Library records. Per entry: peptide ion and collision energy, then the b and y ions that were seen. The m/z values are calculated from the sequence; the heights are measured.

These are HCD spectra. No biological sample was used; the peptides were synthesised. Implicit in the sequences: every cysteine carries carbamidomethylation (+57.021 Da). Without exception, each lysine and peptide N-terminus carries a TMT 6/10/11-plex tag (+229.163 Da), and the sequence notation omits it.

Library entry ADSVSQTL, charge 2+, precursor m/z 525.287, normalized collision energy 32
132.102,16 <y1>
233.150,53 <y2>
301.207,2 <b1>
416.234,13 <b2>
503.266,61 <b3>
602.335,100 <b4>
689.367,57 <b5>
817.425,51 <b6>
918.473,6 <b7>

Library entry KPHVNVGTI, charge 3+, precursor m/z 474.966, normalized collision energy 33
132.102,22 <y1>
233.150,19 <y2>
290.171,2 <y3>
294.218,5 <b1++>
342.744,1 <b2++>
411.274,54 <b3++>
460.808,36 <b4++>
517.829,100 <b5++>
567.363,35 <b6++>
595.874,75 <b7++>
646.398,20 <b8++>
821.540,2 <b3>

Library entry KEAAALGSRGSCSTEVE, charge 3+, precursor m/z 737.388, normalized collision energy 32
148.060,37 <y1>
247.129,34 <y2>
294.218,5 <b1++>
358.739,20 <b2++>
394.258,17 <b3++>
429.776,20 <b4++>
465.295,29 <b5++>
521.837,17 <b6++>
550.347,5 <b7++>
593.863,2 <b8++>
671.914,5 <b9++>
743.941,2 <b11++>
823.956,5 <b12++>
867.472,7 <b13++>
917.996,17 <b14++>
982.517,100 <b15++>
1032.051,10 <b16++>
1168.490,5 <y11>
1281.574,2 <y12>
1352.611,2 <y13>

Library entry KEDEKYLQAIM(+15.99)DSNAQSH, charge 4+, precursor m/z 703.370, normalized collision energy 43
156.077,100 <y1>
186.087,2 <y3++>
243.109,39 <y2>
294.218,3 <b1++>
358.739,4 <b2++>
371.167,3 <y3>
416.252,26 <b3++>
439.938,7 <b5+++>
442.204,4 <y4>
453.175,2 <y8++>
480.774,4 <b4++>
494.292,20 <b6+++>
531.987,27 <b7+++>
556.247,2 <y5>
574.673,61 <b8+++>
587.428,5 <b1>
598.352,39 <b9+++>
636.047,8 <b10+++>
643.279,2 <y6>
659.403,9 <b5++>
716.471,2 <b2>
723.401,2 <b12+++>
740.934,15 <b6++>
758.306,2 <y7>
797.476,13 <b7++>
831.498,11 <b3>
861.506,22 <b8++>
897.024,14 <b9++>
953.566,2 <b10++>
960.540,2 <b4>

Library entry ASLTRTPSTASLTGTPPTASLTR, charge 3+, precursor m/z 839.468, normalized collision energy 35
175.119,17 <y1>
276.167,2 <y2>
301.207,9 <b1>
373.214,10 <y7++>
379.740,9 <b5++>
388.239,4 <b2>
389.251,3 <y3>
421.740,50 <y8++>
430.264,6 <b6++>
476.283,2 <y4>
501.323,5 <b3>
522.306,3 <b8++>
547.320,6 <y5>
572.830,4 <b9++>
602.371,4 <b4>
608.348,9 <b10++>
648.367,6 <y6>
651.357,3 <y13++>
651.864,34 <b11++>
708.406,24 <b12++>
745.420,31 <y7>
758.472,2 <b5>
758.930,24 <b13++>
787.441,30 <b14++>
837.965,58 <b15++>
842.473,100 <y8>
943.521,8 <y9>
958.016,2 <y19++>
985.541,2 <b18++>
1000.542,35 <y10>
1008.540,5 <y20++>
1021.060,3 <b19++>
1064.576,5 <b20++>
1065.082,7 <y21++>
1101.590,36 <y11>
1108.598,8 <y22++>
1121.118,2 <b21++>
1171.642,9 <b22++>
1214.674,7 <y12>
1215.689,6 <b10>
1301.706,9 <y13>
1302.721,10 <b11>
1372.743,4 <y14>
1415.806,3 <b12>
1473.791,3 <y15>
1657.875,8 <y17>
1674.922,7 <b15>
1758.923,2 <y18>

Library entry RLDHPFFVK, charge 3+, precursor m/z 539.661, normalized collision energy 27
307.695,100 <b3++>
376.224,22 <b4++>
376.276,15 <y1>
385.244,1 <y4++>
424.751,7 <b5++>
433.771,34 <y5++>
475.344,17 <y2>
498.285,27 <b6++>
502.300,31 <y6++>
571.819,14 <b7++>
614.382,34 <b3>
621.353,6 <b8++>
622.413,34 <y3>
751.441,29 <b4>
769.481,14 <y4>
866.534,11 <y5>
1003.593,18 <y6>

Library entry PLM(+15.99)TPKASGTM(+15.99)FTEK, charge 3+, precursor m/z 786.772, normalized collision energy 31
376.276,3 <y1>
440.307,2 <b2>
505.318,1 <y2>
606.366,2 <y3>
607.373,2 <b7++>
650.889,1 <b8++>
688.390,1 <b4>
729.923,1 <b10++>
753.434,1 <y4>
787.437,100 <y10++>
835.963,3 <y11++>
886.487,1 <y12++>
960.005,1 <y13++>
992.020,1 <b14++>